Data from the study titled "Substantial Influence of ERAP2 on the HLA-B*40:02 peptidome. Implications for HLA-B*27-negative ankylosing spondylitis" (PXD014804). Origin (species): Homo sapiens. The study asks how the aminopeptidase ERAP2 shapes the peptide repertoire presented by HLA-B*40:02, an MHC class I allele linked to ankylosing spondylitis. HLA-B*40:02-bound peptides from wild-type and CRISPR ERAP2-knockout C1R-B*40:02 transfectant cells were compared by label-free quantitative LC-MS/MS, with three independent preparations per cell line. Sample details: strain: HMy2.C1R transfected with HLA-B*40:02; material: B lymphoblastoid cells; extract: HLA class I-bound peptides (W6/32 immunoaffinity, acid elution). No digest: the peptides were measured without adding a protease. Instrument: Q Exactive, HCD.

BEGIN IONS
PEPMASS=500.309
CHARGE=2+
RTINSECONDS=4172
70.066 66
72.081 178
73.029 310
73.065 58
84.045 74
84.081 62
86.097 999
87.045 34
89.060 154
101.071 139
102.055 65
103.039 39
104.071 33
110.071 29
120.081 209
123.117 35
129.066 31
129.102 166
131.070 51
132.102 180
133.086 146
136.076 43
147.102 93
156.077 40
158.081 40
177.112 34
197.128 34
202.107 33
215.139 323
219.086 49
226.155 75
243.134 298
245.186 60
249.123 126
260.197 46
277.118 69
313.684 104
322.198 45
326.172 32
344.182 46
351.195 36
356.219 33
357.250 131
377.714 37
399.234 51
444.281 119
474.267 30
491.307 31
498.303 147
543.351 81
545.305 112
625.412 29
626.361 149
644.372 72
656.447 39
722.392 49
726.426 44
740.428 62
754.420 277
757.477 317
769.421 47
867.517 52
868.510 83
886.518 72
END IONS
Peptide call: LETLVSPKL
Est. probability: 99%
Next best: n/a
Modifications: none
Chemical formula: C46H82N10O14
Calculated monoisotopic mass: 998.6012 Da
Protein match: ETS domain-containing protein Elk-4 (ELK4, P28324)
Position in protein: 225-233
Precursor neutral mass: 998.603 Da
Identified fragments: 86.097 imm L/I, 215.139 a2, 757.477 y7, 243.134 b2, 132.102 y1, 72.081 imm V, 357.250 y3, 444.281 y4, 868.510 b8, 543.351 y5, 226.155 int PK, 84.045 imm E-H2O, 886.518 y8, 70.066 imm P, 102.055 imm E, 740.428 b7, 84.081 imm K-NH3, 344.182 b3, 260.197 y2, 326.172 b3-H2O, 491.307 prec-H2O^2+